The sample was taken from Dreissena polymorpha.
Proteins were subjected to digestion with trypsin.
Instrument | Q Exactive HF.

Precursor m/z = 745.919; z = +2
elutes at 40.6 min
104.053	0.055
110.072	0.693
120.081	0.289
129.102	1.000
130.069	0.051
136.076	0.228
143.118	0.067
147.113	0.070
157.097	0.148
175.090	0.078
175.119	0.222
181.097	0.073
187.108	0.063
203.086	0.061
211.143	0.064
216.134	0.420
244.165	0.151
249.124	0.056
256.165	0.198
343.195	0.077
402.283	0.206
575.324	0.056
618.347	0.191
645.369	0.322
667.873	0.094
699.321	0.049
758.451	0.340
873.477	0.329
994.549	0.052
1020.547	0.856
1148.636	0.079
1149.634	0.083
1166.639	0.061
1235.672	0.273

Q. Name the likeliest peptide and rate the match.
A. GVVSKFDIGADKVR
P(correct): 0.99

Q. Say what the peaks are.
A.
| m/z | ion |
|---|---|
| 175.119 | y1 |
| 402.283 | y3 |
| 645.369 | y6 |
| 758.451 | y7 |
| 873.477 | y8 |
| 1020.547 | y9 |
| 1148.636 | y10 |
| 1235.672 | y11 |
| 667.873 | y12 2+ |
| 157.097 | b2 |
| 256.165 | b3 |
| 343.195 | b4 |
| 129.102 | a2 |
| 187.108 | VS internal |
| 216.134 | SK internal |
| 120.081 | F immonium |
| 1149.634 | y10 iso1 |